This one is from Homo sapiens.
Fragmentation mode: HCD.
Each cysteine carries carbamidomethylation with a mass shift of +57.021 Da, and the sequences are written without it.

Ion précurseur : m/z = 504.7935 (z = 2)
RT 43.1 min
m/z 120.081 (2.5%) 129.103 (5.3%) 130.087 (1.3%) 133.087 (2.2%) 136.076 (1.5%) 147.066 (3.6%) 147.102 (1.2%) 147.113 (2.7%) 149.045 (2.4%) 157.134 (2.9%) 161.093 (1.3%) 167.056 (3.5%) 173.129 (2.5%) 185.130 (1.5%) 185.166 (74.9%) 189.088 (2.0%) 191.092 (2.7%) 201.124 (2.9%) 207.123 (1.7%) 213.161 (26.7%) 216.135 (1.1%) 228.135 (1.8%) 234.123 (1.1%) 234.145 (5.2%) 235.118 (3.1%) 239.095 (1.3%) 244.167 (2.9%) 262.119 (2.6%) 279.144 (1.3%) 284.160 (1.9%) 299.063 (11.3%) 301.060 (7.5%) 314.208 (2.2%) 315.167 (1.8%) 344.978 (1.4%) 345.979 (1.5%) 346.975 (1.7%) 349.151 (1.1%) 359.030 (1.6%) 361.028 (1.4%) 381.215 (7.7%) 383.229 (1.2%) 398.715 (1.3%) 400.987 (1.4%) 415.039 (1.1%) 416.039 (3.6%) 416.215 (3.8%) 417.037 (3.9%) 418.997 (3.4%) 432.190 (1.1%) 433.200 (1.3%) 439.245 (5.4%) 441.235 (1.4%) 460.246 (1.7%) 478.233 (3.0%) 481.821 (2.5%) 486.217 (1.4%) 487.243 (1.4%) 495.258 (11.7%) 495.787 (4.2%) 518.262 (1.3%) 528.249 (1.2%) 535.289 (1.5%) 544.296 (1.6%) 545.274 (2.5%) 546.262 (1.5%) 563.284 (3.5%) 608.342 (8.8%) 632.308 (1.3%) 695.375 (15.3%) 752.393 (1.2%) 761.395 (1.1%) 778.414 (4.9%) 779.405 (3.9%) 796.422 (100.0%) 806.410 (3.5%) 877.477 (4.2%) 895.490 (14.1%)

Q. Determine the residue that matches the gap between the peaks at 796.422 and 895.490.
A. Gap 99.068: valine (V), residue mass 99.068.

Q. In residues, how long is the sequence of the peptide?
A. The peptide is 9 residues long.

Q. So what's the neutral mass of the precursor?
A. Applying (m/z − 1.00728) × 2 yields 1007.572 Da.

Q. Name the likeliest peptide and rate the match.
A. IVTSINFSK
Estimated probability: 99%
Other possibilities: none

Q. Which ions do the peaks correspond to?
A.
ion	m/z
immonium F	120.081
y1-H2O	129.103
y1-NH3	130.087
y1	147.113
TS-CO internal	161.093
VT-CO internal	173.129
a2	185.166
TS internal	189.088
VT internal	201.124
b2	213.161
y2-H2O	216.135
IN internal	228.135
NF-CO internal	234.123
y2	234.145
NF internal	262.119
b3	314.208
SIN internal	315.167
NFS internal	349.151
y3	381.215
b4-H2O	383.229
y7++	398.715
TSIN internal	416.215
y8-H2O++	439.245
y4-NH3	478.233
y4	495.258
precursor-H2O++	495.787
y5	608.342
y6	695.375
y7-H2O	778.414
y7	796.422
y8-H2O	877.477
y8	895.490

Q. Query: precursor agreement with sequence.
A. Expected m/z 504.7898; deviation +7.2 ppm.

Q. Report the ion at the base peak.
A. Peak at m/z 796.422, assigned y7: the last 7 residues (TSINFSK), charge 1+.